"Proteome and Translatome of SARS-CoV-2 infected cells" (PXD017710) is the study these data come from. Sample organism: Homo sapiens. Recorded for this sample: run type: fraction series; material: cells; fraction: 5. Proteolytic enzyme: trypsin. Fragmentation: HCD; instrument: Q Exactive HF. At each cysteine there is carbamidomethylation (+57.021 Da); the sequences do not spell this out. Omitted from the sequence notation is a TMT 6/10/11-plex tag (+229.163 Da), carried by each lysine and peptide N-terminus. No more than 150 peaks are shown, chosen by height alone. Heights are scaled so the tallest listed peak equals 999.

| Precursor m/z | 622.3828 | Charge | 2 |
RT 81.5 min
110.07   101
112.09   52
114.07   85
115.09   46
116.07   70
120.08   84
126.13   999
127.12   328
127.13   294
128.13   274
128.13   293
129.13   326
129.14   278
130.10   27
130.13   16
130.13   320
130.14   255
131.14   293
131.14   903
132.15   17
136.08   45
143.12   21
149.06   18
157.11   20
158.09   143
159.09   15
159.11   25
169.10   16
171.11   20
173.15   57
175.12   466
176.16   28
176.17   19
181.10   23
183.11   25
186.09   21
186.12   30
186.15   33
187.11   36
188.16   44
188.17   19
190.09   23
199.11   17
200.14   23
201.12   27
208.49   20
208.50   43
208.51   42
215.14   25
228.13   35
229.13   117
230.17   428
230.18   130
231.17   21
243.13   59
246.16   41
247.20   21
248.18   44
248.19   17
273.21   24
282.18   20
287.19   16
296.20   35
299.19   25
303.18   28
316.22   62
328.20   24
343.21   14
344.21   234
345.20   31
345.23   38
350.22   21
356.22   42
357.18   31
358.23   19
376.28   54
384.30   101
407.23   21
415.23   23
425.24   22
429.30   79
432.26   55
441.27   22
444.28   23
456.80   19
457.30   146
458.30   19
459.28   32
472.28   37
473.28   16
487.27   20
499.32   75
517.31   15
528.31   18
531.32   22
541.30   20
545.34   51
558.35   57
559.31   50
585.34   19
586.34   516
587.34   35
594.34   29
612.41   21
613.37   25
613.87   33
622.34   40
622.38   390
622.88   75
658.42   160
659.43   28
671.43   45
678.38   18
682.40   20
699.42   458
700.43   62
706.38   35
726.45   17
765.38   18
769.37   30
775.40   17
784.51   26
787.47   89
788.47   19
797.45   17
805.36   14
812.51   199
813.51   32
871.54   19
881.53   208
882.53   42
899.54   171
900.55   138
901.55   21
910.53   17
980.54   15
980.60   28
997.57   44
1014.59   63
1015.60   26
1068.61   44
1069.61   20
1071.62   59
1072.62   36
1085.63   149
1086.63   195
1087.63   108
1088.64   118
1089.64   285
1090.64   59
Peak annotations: imm(R-NH3) = 112.09, tag reporter = 126.13, tag reporter = 127.12, tag reporter = 127.13, tag reporter = 128.13, tag reporter = 128.13, tag reporter = 129.13, tag reporter = 129.14, tag reporter = 130.13, tag reporter = 130.13, tag reporter = 130.14, tag reporter = 131.14, tag reporter = 131.14, tag reporter M+1 = 132.15, int. VA-CO = 143.12, y1-H2O = 157.11, y1-NH3 = 158.09, int. SV-CO = 159.11, int. SV-H2O = 169.10, int. VA = 171.11, y1 = 175.12, int. LS-H2O = 183.11, int. SV = 187.11, int. LS = 201.12, int. LE-CO = 215.14, y2-NH3 = 229.13, tag ion = 230.17, tag ion M+1 = 231.17, int. LE = 243.13, y2 = 246.16, a1 = 316.22, y3-NH3 = 328.20, b1 = 344.21, y3 = 345.23, int. LEL = 356.22, y4-NH3 = 415.23, a2 = 429.30, y4 = 432.26, b2 = 457.30, b2 M+1 = 458.30, y5-NH3 = 528.31, y5 = 545.34, a3 = 558.35, b3 = 586.34, b3 M+1 = 587.34, parent-H2O 2+ = 613.37, parent-NH3 2+ = 613.87, parent 2+ = 622.38, parent 2+ M+1 = 622.88, y6 = 658.42, y6 M+1 = 659.43, a4 = 671.43, b4-NH3 = 682.40, b4 = 699.42, b4 M+1 = 700.43, a5 = 784.51, y7 = 787.47, y7 M+1 = 788.47, b5 = 812.51, b5 M+1 = 813.51, a6 = 871.54, b6-H2O = 881.53, b6-H2O M+1 = 882.53, b6 = 899.54, b6 M+1 = 900.55, b6 M+2 = 901.55, b7-H2O = 980.60
Assignment: NLELLSVAR
Certainty: near certain, 99%
Calculated mass: 1242.7499 Da
Precursor error: +0.9 ppm
Matched intensity: 74%
Order not shown by the fragments: none